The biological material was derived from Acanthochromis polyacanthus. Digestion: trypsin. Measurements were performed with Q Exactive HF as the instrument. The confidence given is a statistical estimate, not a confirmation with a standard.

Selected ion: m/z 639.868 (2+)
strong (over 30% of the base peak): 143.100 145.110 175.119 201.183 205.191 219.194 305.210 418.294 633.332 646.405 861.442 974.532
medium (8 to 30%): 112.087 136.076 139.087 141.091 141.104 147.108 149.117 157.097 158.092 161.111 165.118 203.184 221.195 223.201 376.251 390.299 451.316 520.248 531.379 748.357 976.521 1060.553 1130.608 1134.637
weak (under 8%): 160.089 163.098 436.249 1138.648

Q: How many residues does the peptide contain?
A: Peptide length = 10 residues.

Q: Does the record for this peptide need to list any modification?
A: Yes: an iTRAQ 8-plex tag on the N-terminus.

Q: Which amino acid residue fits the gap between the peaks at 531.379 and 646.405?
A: Observed 115.026, residue mass 115.027, matched to aspartate (D).

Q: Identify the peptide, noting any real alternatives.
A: (+304.21)-ILDLGSGSGR
Probability: 0.99
Alternative assignments: none close

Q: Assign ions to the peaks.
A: {"633.33": "y7", "418.29": "b1", "861.44": "y9", "305.21": "tag ion", "646.41": "b3", "175.12": "y1", "748.36": "y8", "520.25": "y6", "390.30": "a1", "531.38": "b2", "158.09": "y1-NH3", "112.09": "Imm-R-NH3"}

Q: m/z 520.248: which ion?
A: Peak m/z 520.248 -> y6: the last 6 residues (GSGSGR), charge 1+.

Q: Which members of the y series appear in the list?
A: y1, y6, y7, y8 and y9.